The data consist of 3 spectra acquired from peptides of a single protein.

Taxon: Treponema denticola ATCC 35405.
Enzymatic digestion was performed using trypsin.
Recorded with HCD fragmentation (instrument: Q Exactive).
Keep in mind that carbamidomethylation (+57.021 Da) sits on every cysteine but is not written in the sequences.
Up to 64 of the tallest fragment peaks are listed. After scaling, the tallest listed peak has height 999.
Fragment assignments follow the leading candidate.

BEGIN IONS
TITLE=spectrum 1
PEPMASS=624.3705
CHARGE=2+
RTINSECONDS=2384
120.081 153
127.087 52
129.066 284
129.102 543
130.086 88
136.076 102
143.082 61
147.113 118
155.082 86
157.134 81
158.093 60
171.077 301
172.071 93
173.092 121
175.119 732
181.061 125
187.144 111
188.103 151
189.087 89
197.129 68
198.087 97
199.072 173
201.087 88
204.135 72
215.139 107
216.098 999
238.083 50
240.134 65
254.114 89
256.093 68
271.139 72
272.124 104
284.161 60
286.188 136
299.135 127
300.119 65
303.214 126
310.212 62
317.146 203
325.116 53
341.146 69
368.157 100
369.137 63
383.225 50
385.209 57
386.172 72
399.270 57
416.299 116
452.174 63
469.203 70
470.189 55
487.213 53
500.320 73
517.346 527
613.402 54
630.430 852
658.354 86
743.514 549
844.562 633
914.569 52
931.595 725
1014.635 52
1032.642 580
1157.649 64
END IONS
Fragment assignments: 158.09 is y1-NH3; 171.08 is int TS-H2O; 175.12 is y1; 187.14 is int TI-CO; 188.10 is a2; 189.09 is int TS; 197.13 is int TI-H2O; 198.09 is b2-H2O; 199.07 is b2-NH3; 215.14 is int TI; 216.10 is b2; 286.19 is y2-NH3; 299.14 is b3-H2O; 300.12 is b3-NH3; 303.21 is y2; 317.15 is b3; 386.17 is b4-H2O; 399.27 is y3-NH3; 416.30 is y3; 487.21 is b5-H2O; 500.32 is y4-NH3; 517.35 is y4; 613.40 is y5-NH3; 630.43 is y5; 743.51 is y6; 844.56 is y7; 914.57 is y8-NH3; 931.60 is y8; 1014.64 is y9-H2O; 1032.64 is y9
Plausible peptides:
  TNTSTIITIKR, 99%

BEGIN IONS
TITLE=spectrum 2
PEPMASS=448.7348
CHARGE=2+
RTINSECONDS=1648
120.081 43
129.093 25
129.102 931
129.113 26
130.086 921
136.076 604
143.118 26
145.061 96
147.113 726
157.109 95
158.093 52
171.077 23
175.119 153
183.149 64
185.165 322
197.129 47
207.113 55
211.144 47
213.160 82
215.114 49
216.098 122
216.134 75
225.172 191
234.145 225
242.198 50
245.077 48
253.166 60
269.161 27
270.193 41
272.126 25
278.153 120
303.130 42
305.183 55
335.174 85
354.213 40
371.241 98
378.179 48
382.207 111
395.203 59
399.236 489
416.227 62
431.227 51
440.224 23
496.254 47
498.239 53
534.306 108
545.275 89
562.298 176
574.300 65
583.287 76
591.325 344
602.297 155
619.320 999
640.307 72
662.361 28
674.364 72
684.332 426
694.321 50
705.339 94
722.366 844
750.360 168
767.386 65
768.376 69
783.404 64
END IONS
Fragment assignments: 129.10 is y1-H2O; 129.11 is a1; 130.09 is y1-NH3; 136.08 is imm. Y; 147.11 is y1; 242.20 is a2; 253.17 is b2-NH3; 270.19 is b2; 278.15 is y2; 335.17 is y3; 371.24 is a3; 382.21 is b3-NH3; 399.24 is b3; 440.22 is precursor-NH3^2; 498.24 is y4; 534.31 is a4; 545.28 is b4-NH3; 562.30 is b4; 591.33 is a5; 602.30 is b5-NH3; 619.32 is b5; 722.37 is a6; 750.36 is b6
Plausible peptides:
  RIEYGMK, 90%
Probably mixed in: IVTSTYGR (2+, m/z 448.75): 175.12 is y1; 213.16 is b2; 395.20 is y3; 496.25 is y4; 583.29 is y5; 684.33 is y6; 783.40 is y7

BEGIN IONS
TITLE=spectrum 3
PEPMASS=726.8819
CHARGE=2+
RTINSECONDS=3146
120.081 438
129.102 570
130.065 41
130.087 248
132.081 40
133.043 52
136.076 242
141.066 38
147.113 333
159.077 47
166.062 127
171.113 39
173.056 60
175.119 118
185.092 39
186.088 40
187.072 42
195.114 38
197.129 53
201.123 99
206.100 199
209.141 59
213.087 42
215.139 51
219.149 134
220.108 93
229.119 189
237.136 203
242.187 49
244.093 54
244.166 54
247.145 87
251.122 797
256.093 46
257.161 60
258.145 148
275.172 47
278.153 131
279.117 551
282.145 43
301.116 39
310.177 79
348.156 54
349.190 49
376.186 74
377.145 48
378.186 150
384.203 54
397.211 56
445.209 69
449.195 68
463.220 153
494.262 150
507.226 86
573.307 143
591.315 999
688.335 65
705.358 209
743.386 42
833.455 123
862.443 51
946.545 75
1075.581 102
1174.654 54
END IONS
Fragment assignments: 120.08 is imm. F; 129.10 is y1-H2O; 130.09 is y1-NH3; 136.08 is imm. Y; 147.11 is y1; 185.09 is int PS; 195.11 is int PP; 201.12 is int VE-CO; 219.15 is int FV-CO; 229.12 is int VE; 242.19 is int IK; 247.15 is int FV; 251.12 is a2; 279.12 is b2; 282.15 is int PPS; 310.18 is y2; 348.16 is int PSY; 376.19 is int FVE; 378.19 is b3; 397.21 is y3; 445.21 is int PPSY; 494.26 is y4; 507.23 is b4; 573.31 is y5-H2O; 591.32 is y5; 688.34 is y6-NH3; 705.36 is y6; 833.46 is y7; 862.44 is b7; 946.55 is y8; 1075.58 is y9; 1174.65 is y10
Plausible peptides:
  MFVEIKNPPSYK, 99%

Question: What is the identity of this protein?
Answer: Uncharacterized protein TP-0789 domain-containing protein (TDE_0468, Q73QH5).

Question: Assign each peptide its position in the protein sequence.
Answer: MFVEIKNPPSYK (73-84), TNTSTIITIKR (225-235), RIEYGMK (235-241).

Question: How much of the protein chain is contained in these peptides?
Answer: That is 29 of 257 residues, so 11%.